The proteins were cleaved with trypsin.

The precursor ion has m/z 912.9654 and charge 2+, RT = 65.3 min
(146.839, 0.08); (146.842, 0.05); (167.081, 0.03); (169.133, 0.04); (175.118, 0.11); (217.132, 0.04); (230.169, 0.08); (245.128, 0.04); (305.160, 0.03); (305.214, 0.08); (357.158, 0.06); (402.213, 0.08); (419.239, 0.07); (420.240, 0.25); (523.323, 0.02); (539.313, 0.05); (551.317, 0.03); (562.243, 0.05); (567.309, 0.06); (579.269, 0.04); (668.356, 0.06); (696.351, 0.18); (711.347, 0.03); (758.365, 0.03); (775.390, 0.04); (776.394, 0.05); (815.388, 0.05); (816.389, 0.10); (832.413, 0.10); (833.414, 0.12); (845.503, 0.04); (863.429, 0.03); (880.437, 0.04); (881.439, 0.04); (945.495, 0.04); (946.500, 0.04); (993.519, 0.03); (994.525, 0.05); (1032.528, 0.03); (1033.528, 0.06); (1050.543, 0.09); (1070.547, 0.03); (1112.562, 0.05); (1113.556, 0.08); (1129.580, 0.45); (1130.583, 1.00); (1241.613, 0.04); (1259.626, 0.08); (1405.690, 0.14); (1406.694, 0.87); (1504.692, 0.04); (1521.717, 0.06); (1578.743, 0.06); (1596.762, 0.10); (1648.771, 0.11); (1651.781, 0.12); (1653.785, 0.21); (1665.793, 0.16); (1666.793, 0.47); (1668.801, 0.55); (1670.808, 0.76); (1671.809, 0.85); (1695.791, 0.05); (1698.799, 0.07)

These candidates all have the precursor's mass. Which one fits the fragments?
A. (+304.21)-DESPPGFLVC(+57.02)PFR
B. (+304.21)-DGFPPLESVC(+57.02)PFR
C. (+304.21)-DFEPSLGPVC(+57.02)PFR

The answer is C.

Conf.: 0.99
Fragment annotation: [(175.118, "y1 +R"), (419.239, "y3 +PF"), (579.269, "y4 +C(+57.02)"), (775.390, "y6 +PV"), (832.413, "y7 +G"), (945.495, "y8 +L"), (1032.528, "y9 +S"), (1129.580, "y10 +P"), (1405.690, "y12 +FE"), (420.240, "b1 +(+304.21)-D"), (567.309, "b2 +F"), (696.351, "b3 +E"), (880.437, "b5 +PS"), (993.519, "b6 +L"), (1050.543, "b7 +G"), (1406.694, "b10 +PVC(+57.02)"), (305.160, "y2-NH3"), (402.213, "y3-NH3"), (562.243, "y4-NH3"), (758.365, "y6-NH3"), (815.388, "y7-NH3"), (1112.562, "y10-NH3"), (539.313, "a2"), (668.356, "a3"), (357.158, "internal-PVC(+57.02)"), (551.317, "internal-PSLGPV"), (305.214, "intact tag"), (881.439, "b5 13C"), (946.500, "y8 13C")]